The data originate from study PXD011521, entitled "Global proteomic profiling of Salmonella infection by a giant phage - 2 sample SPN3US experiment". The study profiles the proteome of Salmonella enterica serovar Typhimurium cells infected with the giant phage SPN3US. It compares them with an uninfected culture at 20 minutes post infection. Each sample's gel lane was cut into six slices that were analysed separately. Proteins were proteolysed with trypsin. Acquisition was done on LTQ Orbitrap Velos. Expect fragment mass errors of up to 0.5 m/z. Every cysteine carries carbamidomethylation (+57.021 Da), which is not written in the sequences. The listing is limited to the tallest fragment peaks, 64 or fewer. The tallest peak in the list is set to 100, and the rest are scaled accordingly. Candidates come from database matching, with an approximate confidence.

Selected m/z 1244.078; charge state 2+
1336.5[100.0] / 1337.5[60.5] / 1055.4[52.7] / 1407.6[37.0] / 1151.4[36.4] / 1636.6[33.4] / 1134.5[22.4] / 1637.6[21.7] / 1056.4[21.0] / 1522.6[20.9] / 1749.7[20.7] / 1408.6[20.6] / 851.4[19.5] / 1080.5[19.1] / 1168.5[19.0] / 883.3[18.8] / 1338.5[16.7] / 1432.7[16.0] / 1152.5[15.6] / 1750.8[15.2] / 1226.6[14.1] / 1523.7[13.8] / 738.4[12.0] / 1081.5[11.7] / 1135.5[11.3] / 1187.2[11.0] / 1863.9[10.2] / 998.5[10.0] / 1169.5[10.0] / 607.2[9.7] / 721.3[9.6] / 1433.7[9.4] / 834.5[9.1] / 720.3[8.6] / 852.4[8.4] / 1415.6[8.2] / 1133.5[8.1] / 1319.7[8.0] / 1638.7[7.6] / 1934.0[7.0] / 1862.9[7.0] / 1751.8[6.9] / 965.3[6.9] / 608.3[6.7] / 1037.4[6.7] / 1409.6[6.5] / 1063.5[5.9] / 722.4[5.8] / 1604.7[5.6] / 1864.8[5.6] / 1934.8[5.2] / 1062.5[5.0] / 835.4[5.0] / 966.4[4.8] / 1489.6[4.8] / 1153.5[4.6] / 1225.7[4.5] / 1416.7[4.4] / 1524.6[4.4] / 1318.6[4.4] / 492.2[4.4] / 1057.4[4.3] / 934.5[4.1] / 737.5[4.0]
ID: NPDVQALLNDAPALGDYLDDDSR
Chance of being right: 99%
PTMs: none | Calculated monoisotopic mass: 2486.1561 Da | Matched intensity: 88% | Backbone bonds with an ion: 13 of 22 | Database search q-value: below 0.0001 | Order taken from the database: P2-Q5, A6-L7, P12-A13, L18-D19, D20-R23
Peak labels: {"y4": 492.2, "y5 or b6-18": 607.2, "y6": 720.3, "b7-17": 721.3, "b7-17 isotope": 722.4, "b7": 738.4, "b8-17": 834.5, "b8-17 isotope": 835.4, "b8": 851.4, "b8 isotope": 852.4, "y7": 883.3, "b9": 965.3, "b9 isotope": 966.4, "y8": 998.5, "y9-18": 1037.4, "y9": 1055.4, "y9 isotope": 1056.4, "b10-18": 1062.5, "b10-17": 1063.5, "b10": 1080.5, "b10 isotope": 1081.5, "b11-18": 1133.5, "b11-17": 1134.5, "b11-17 isotope": 1135.5, "b11": 1151.4, "b11 isotope": 1152.5, "y10": 1168.5, "y10 isotope": 1169.5, "y22^2": 1187.2, "y12-18": 1318.6, "b13": 1319.7, "y12": 1336.5, "y12 isotope": 1337.5, "y13": 1407.6, "y13 isotope": 1408.6, "b14-17": 1415.6, "b14-17 isotope": 1416.7, "b14": 1432.7, "b14 isotope": 1433.7, "b15": 1489.6, "y14": 1522.6, "y14 isotope": 1523.7, "b16": 1604.7, "y15": 1636.6, "y15 isotope": 1637.6, "y16": 1749.7, "b18-17": 1863.9, "b18-17 isotope": 1864.8, "y18": 1934.0, "y18 isotope": 1934.8}